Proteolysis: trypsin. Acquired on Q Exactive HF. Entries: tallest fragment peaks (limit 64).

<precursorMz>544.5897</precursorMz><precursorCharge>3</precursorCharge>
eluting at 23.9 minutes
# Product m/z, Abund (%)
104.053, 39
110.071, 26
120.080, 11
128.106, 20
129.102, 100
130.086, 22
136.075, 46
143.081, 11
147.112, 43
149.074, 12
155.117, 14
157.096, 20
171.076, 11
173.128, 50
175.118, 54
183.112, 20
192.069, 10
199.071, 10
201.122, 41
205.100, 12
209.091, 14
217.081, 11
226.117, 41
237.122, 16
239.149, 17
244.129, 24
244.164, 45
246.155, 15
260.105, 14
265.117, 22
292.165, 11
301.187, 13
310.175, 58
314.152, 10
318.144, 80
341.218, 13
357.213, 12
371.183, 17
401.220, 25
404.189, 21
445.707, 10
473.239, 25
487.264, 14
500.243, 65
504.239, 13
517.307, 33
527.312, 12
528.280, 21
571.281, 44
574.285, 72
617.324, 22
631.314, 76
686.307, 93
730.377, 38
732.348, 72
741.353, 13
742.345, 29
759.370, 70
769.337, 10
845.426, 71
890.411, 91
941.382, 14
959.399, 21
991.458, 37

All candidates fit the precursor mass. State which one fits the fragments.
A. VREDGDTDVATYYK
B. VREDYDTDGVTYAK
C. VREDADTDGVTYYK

Option C: VREDADTDGVTYYK. The number of matched b and y ions is 6 for A, 2 for B and 10 for C.

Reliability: confident
Peak annotations:
- 120.080: b2-NH3++
- 129.102: y1-H2O+
- 130.086: y1-NH3+
- 136.075: immonium Y
- 147.112: y1+
- 237.122: y3++
- 239.149: b2-NH3+
- 292.165: y2-H2O+
- 310.175: y2+
- 473.239: y3+
- 500.243: b4+
- 571.281: b5+
- 574.285: y4+
- 686.307: b6+
- 730.377: y6+
- 769.337: b7-H2O+
- 941.382: b9-H2O+
- 959.399: b9+